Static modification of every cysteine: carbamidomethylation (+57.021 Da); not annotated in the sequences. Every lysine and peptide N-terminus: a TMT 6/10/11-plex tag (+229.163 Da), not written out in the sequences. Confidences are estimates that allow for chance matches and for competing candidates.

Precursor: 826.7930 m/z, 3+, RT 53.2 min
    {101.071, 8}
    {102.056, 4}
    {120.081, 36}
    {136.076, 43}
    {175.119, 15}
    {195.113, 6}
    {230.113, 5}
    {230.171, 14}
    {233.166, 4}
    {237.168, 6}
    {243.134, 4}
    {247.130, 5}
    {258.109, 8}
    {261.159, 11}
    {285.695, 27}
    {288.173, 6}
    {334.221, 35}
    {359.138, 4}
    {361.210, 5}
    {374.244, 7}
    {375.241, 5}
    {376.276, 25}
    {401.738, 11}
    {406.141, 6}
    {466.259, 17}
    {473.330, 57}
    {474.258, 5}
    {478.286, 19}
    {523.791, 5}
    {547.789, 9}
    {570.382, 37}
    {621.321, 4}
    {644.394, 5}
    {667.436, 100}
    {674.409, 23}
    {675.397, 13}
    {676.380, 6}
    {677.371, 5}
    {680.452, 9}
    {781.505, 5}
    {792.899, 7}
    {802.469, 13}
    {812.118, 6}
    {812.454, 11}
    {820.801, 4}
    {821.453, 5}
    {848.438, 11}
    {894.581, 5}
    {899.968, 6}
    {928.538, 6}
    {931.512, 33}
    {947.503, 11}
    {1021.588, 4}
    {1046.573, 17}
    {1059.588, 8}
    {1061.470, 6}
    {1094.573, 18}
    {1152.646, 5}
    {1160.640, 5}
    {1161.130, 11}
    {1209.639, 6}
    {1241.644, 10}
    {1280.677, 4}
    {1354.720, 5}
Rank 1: MSVQPTVSLGGFEITPPVVLR with a sodium ion in place of a proton (+21.982 Da) (unlocalised) - 40%
Neutral mass: 2477.357 Da
Assigned peaks:
175.119,y1
680.452,y6
781.505,y7
894.581,y8
361.210,b1
1059.588,b8
820.801,parent-H2O^3
101.071,imm. Q
120.081,imm. F
230.171,tag ion

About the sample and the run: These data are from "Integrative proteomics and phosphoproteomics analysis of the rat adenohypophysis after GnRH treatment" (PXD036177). Sample species: Rattus norvegicus. The sample: material: adenohypophysis; multiplexed conditions: negative control and GnRH (gonadorelin) treated. Proteolysis: trypsin. Peptides were fragmented with HCD and the spectra were recorded on Q Exactive HF.